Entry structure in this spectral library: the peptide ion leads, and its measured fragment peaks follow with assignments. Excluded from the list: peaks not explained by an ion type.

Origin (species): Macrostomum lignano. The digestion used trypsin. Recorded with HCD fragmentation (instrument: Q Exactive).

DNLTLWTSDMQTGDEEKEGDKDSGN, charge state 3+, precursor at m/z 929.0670
101.07 5 immonium Q
104.05 7 immonium M
159.09 23 immonium W
187.14 11 internal LT-CO
197.13 7 internal LT-H2O
202.08 9 a(2)
212.07 10 b(2)-H2O
213.05 9 b(2)-NH3
215.14 11 internal LT
228.13 5 internal NL
230.08 100 b(2)
260.11 5 internal MQ
272.17 5 internal LW-CO
288.13 5 internal WT
300.17 6 internal LW
304.11 9 internal TSD
315.17 5 a(3)
343.16 28 b(3)
426.20 54 b(4)-H2O
427.18 5 b(4)-NH3
444.21 22 b(4)
490.19 5 internal WTSD
520.24 13 y(5)
539.28 13 b(5)-H2O
557.29 5 b(5)
692.28 9 y(7)
870.35 7 y(16)++
949.43 7 y(9)
962.87 5 y(18)-NH3++
971.39 11 y(18)++
1013.40 10 y(19)-NH3++
1021.91 20 y(19)++
1106.44 13 y(20)-NH3++
1114.95 17 y(20)++
1162.98 5 y(21)-NH3++
1207.50 5 y(11)
1379.55 11 y(13)
1480.60 12 y(14)
How sure: 0.99

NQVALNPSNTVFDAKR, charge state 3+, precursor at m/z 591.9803
101.07 9 immonium Q
120.08 23 immonium F
143.12 12 internal VA-CO
157.10 11 internal PS-CO
157.13 20 internal AL-CO
171.11 23 internal VA
175.12 43 y(1)
185.09 11 internal PS
185.13 23 internal AL
200.14 11 internal AK
212.10 11 internal NP
226.08 56 b(2)-NH3
228.13 23 internal QV
243.11 100 b(2)
281.12 10 internal NPS-H2O
284.20 10 internal VAL
299.14 10 internal NPS
299.17 14 internal QVA
325.15 14 b(3)-NH3
342.18 39 b(3)
374.25 36 y(3)
413.21 13 b(4)
489.28 15 y(4)
558.79 9 y(10)-H2O++
559.29 14 y(10)-NH3++
567.80 60 y(10)++
616.31 10 y(11)-NH3++
624.82 17 y(11)++
636.35 54 y(5)
735.42 26 y(6)
836.46 22 y(7)
950.51 31 y(8)
1037.54 20 y(9)
1134.59 63 y(10)
How sure: 0.99

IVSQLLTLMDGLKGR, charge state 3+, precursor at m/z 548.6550
101.07 9 immonium Q
175.12 7 y(1)
185.17 100 a(2)
187.11 3 internal VS
187.14 15 internal LT-CO
188.10 3 internal SQ-CO
197.13 8 internal LT-H2O
199.18 14 internal LL-CO
213.16 28 b(2)
214.15 5 internal QL-CO
215.14 10 internal LT
216.10 97 internal SQ
227.18 10 internal LL
232.14 13 y(2)
242.15 4 internal QL
265.67 5 y(5)++
297.15 5 internal VSQ-H2O
300.19 4 b(3)
310.21 10 internal LLT-H2O
311.17 3 internal SQL-H2O
315.17 4 internal VSQ
323.19 3 y(6)++
328.22 11 internal LLT
329.18 43 internal SQL
355.23 3 internal QLL
360.23 8 y(3)
388.71 5 y(7)++
428.25 3 b(4)
445.25 7 y(8)++
473.32 4 y(4)
486.77 3 y(9)-H2O++
495.77 12 y(9)++
530.34 50 y(5)
543.31 4 y(10)-H2O++
552.32 9 y(10)++
608.86 5 y(11)++
645.37 24 y(6)
663.88 3 y(12)-H2O++
716.40 5 y(13)++
776.41 38 y(7)
889.49 30 y(8)
990.54 48 y(9)
1085.61 4 y(10)-H2O
1103.63 25 y(10)
1216.70 11 y(11)
How sure: 0.99

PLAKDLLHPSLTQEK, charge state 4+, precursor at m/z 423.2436
101.07 11 immonium Q
102.06 9 immonium E
110.07 100 immonium H
129.10 80 y(1)-H2O
130.09 22 y(1)-NH3
147.11 20 y(1)
183.15 57 a(2)
211.14 26 b(2)
258.14 20 y(2)-H2O
263.16 6 b(5)++
276.16 10 y(2)
280.17 6 internal PSL-H2O
282.18 10 b(3)
298.18 5 internal PSL
364.23 7 internal LLH
386.20 12 y(3)-H2O
387.19 14 y(3)-NH3
401.72 12 y(7)++
404.21 8 y(3)
444.77 9 b(8)++
479.26 5 internal DLLH
505.26 14 y(4)
618.34 8 y(5)
705.38 16 y(6)
802.43 11 y(7)
How sure: 0.99